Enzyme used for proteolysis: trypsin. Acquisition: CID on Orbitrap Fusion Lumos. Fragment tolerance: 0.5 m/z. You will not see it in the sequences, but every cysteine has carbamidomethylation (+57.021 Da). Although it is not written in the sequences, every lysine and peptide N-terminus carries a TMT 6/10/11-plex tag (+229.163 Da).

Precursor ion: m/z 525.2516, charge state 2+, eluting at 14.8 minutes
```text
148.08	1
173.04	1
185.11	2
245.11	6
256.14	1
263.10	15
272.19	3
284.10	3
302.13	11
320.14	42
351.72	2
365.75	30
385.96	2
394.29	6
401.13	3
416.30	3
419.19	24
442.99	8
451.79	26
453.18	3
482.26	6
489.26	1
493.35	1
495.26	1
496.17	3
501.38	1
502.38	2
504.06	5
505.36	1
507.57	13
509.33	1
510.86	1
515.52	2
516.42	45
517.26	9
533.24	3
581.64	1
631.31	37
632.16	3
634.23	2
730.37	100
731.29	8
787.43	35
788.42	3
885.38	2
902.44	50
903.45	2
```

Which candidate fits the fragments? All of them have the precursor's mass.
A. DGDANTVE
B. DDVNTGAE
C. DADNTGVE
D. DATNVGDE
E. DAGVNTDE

D; DATNVGDE.

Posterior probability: 99%
Interpreted peaks: 148.08: y1 | 263.10: y2 | 320.14: y3 | 419.19: y4 | 533.24: y5 | 416.30: b2 | 517.26: b3 | 631.31: b4 | 730.37: b5 | 787.43: b6 | 902.44: b7 | 245.11: y2-H2O | 302.13: y3-H2O | 401.13: y4-H2O | 516.42: prec-H2O^2 | 632.16: b4 isotope | 731.29: b5 isotope | 788.42: b6 isotope | 903.45: b7 isotope